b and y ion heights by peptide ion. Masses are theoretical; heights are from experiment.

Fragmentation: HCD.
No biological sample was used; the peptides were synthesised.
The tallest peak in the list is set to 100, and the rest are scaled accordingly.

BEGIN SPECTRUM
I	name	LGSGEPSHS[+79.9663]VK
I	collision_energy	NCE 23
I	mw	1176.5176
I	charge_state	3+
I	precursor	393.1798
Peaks
532.724/100[y10²⁺] 504.213/36[y9²⁺] 734.323/29[y6] 367.665/18[y6²⁺] 171.113/16[b2] 460.697/9[y8²⁺]
147.113/3[y1] 246.181/3[y2] 413.180/3[y3] 444.209/3[b5] 550.238/2[y4] 920.387/2[y8]
432.187/1[y7²⁺]
END SPECTRUM

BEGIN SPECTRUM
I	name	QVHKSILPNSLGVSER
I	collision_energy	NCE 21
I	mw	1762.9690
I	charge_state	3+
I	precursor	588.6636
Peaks
479.751/100[y9²⁺] 547.283/70[y5] 768.928/35[y14²⁺] 806.488/30[b7] 958.495/30[y9] 609.354/26[b11²⁺]
403.748/17[b7²⁺] 660.367/17[y6] 536.293/13[y10²⁺] 552.812/13[b10²⁺] 747.400/13[y7] 228.134/9[b2]
391.194/9[y3] 861.442/9[y8] 490.262/4[y4] 700.399/4[y13²⁺]
END SPECTRUM

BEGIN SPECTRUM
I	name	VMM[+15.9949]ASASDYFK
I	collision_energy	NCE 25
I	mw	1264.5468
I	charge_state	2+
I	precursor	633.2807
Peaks
888.410/100[y8] 1035.445/96[y9] 583.746/92[y10²⁺] 518.226/91[y9²⁺] 817.373/69[y7] 231.116/50[b2]
378.152/46[b3] 730.341/31[y6] 659.304/21[y5] 457.245/14[y3] 449.189/13[b4] 294.181/12[y2]
147.113/10[y1] 572.271/7[y4] 1166.486/6[y10] 536.221/5[b5] 607.258/3[b6] 809.317/2[b8]
END SPECTRUM

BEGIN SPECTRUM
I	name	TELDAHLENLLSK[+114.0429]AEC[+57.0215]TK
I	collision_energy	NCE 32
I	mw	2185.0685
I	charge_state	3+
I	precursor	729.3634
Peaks
937.441/100[y7] 1023.474/59[b9] 608.271/56[y5] 231.098/47[b2] 1136.558/43[b10] 408.191/28[y3]
1050.525/28[y8] 850.409/25[y6] 978.496/23[y16²⁺] 537.234/21[y4] 512.241/15[b9²⁺] 469.224/14[y7²⁺]
909.431/14[b8] 667.305/12[b6] 780.389/12[b7] 828.922/12[y13²⁺] 147.113/9[y1] 248.160/9[y2]
921.954/9[y15²⁺] 1249.642/9[b11] 525.766/7[y8²⁺] 864.441/7[y14²⁺] 1406.694/7[y11] 1519.778/7[y12]
568.783/6[b10²⁺] 1163.609/6[y9] 425.708/5[y6²⁺] 530.246/5[b5] 1277.652/5[y10] 344.182/3[b3]
459.209/3[b4] 582.308/3[y9²⁺] 1336.674/3[b12] 969.965/2[b16²⁺]
END SPECTRUM

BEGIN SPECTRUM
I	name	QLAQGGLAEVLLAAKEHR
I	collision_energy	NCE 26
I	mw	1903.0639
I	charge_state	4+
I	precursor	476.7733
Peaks
618.857/100[y11²⁺] 583.338/85[y10²⁺] 518.817/57[y9²⁺] 469.283/37[y8²⁺] 555.289/33[b6] 412.741/17[y7²⁺]
668.373/17[b7] 711.390/13[y6] 356.198/9[y6²⁺] 412.907/9[y11³⁺] 640.353/9[y5] 675.399/9[y12²⁺]
732.433/9[b15²⁺] 312.178/7[y2] 824.474/7[y7] 175.119/4[y1] 313.187/4[b3] 441.220/4[y3]
450.602/4[y12³⁺] 498.267/4[b5] 569.315/4[y4] 739.410/4[b8] 242.150/2[b2] 441.246/2[b4]
703.909/2[y13²⁺] 868.452/2[b9] 937.558/2[y8]
END SPECTRUM

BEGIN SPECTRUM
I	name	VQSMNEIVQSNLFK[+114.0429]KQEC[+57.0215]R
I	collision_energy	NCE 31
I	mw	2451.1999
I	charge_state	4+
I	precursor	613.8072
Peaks
825.923/100[y12²⁺] 712.359/61[y10²⁺] 776.388/60[y11²⁺] 689.292/30[b6] 228.134/23[b2] 713.354/22[y16³⁺]
882.465/18[y13²⁺] 668.843/16[y9²⁺] 1004.007/15[y15²⁺] 720.346/13[y5] 592.251/12[y4] 802.376/11[b7]
962.484/11[y6] 555.280/10[y7²⁺] 315.166/9[b3] 335.150/9[y2] 1109.552/9[y7] 560.250/8[b5]
611.822/8[y8²⁺] 464.192/7[y3] 946.986/7[y14²⁺] 175.119/5[y1] 901.445/4[b8] 481.745/3[y6²⁺]
550.951/3[y12³⁺]
END SPECTRUM

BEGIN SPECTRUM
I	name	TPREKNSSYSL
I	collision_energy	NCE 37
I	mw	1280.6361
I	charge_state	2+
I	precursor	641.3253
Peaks
219.134/100[y2] 900.453/40[b8] 726.389/35[b6] 813.421/32[b7] 132.102/29[y1] 532.262/24[b9²⁺]
450.730/22[b8²⁺] 612.346/20[b5] 407.214/19[b7²⁺] 575.778/19[b10²⁺] 1063.517/15[b9] 363.698/14[b6²⁺]
484.251/14[b4] 382.197/10[y3]
END SPECTRUM

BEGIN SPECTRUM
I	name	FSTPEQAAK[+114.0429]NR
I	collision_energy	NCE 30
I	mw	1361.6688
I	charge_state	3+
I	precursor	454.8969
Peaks
514.268/100[y8²⁺] 602.337/63[y4] 673.374/61[y5] 531.300/38[y3] 801.433/36[y6] 564.791/23[y9²⁺]
289.162/22[y2] 930.475/17[y7] 175.119/14[y1] 235.108/13[b2] 1027.528/9[y8] 401.220/6[y6²⁺]
301.672/4[y4²⁺] 690.309/4[b6] 266.154/3[y3²⁺] 337.191/3[y5²⁺] 562.251/3[b5] 608.307/3[y10²⁺]
END SPECTRUM

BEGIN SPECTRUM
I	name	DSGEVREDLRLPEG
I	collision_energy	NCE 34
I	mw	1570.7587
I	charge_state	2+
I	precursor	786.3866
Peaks
728.873/100[y13²⁺] 684.404/81[y6] 888.369/53[b8] 302.135/42[y3] 592.325/37[y10²⁺] 579.281/29[b10²⁺]
773.342/16[b7] 748.871/12[b13²⁺] 389.130/11[b4] 928.473/9[y8] 415.219/7[y4] 635.823/7[b11²⁺]
799.431/7[y7] 203.066/4[b2] 571.320/4[y5] 644.300/3[b6] 205.082/2[y2] 260.088/2[b3]
488.199/2[b5] 542.791/2[y9²⁺] 1001.453/2[b9] 656.846/1[y11²⁺]
END SPECTRUM